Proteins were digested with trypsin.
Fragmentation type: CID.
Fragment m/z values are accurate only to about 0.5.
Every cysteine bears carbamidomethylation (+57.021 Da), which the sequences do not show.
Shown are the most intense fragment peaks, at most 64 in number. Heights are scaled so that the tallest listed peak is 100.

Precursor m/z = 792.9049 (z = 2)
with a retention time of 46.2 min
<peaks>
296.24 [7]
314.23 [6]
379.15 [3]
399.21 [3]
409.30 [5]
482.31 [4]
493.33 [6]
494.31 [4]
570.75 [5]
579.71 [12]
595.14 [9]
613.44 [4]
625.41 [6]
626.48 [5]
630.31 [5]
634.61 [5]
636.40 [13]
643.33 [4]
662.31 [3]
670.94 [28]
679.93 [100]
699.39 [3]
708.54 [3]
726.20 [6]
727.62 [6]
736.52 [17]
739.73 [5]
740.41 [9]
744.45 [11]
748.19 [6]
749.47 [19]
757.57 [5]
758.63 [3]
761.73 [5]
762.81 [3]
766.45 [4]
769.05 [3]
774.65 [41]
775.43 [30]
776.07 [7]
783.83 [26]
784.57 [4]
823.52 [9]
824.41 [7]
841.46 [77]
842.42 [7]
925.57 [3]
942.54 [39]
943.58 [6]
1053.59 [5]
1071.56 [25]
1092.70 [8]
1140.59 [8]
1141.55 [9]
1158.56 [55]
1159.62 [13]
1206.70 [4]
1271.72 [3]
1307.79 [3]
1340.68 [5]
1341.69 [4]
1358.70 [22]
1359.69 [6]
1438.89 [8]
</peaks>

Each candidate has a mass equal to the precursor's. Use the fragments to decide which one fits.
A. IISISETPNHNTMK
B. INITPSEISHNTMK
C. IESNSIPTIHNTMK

Candidate A: IISISETPNHNTMK.

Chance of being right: 99%
Ions assigned: {"379.15": "y3", "493.33": "y4", "630.31": "y5", "841.46": "y7", "942.54": "y8", "1071.56": "y9", "1158.56": "y10", "579.71": "y10 2+", "1271.72": "y11", "636.40": "y11 2+", "1358.70": "y12", "679.93": "y12 2+", "736.52": "y13 2+", "314.23": "b3", "643.33": "b6", "1092.70": "b10", "1206.70": "b11", "1307.79": "b12", "1438.89": "b13", "925.57": "y8-NH3", "1053.59": "y9-H2O", "1140.59": "y10-H2O", "1141.55": "y10-NH3", "1340.68": "y12-H2O", "670.94": "y12-H2O 2+", "296.24": "b3-H2O", "409.30": "b4-H2O", "625.41": "b6-H2O", "823.52": "b8-H2O", "744.45": "y6 or b7", "783.83": "precursor-H2O 2+", "842.42": "y7 iso1", "943.58": "y8 iso1", "1159.62": "y10 iso1", "1359.69": "y12 iso1"}